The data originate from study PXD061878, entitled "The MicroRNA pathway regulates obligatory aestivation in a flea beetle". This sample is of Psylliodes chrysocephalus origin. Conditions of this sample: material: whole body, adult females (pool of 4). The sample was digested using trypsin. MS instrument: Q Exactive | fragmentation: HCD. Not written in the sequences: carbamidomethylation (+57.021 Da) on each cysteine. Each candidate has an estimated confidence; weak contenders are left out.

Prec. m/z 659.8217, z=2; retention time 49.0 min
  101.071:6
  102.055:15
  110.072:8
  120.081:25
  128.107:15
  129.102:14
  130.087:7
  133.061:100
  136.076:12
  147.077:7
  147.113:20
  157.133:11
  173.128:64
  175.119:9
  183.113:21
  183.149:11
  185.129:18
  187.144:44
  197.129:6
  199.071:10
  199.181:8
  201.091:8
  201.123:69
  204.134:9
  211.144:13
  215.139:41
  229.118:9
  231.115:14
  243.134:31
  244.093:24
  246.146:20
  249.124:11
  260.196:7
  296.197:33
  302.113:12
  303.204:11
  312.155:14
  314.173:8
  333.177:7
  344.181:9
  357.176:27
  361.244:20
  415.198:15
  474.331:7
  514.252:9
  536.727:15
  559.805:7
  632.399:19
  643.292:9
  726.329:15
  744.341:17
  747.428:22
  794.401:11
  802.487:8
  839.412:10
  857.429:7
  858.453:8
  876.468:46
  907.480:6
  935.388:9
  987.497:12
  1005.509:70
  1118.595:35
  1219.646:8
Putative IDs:
  LAEAEETIESLN (0.99)
Matched intensity: 22%
Protein match: Myosin heavy chain, muscle (PSYICH_LOCUS1747, A0A9P0CBR1)
Location: 1394-1405
Taxon: Psylliodes chrysocephalus
Observed mass: 1317.629 Da
Specificity: one end was not made by the enzyme
Order not fixed by the main ion series: L1-A2, A4-E5
Identified fragments: Imm-E 102.055, y1 133.061, a2 157.133, b2 185.129, y2-NH3 229.118, y2 246.146, b3 314.173, y3 333.177, int. ETI 344.181, b5 514.252, b6 643.292, b7-H2O 726.329, b7 744.341, b8-H2O 839.412, b8 857.429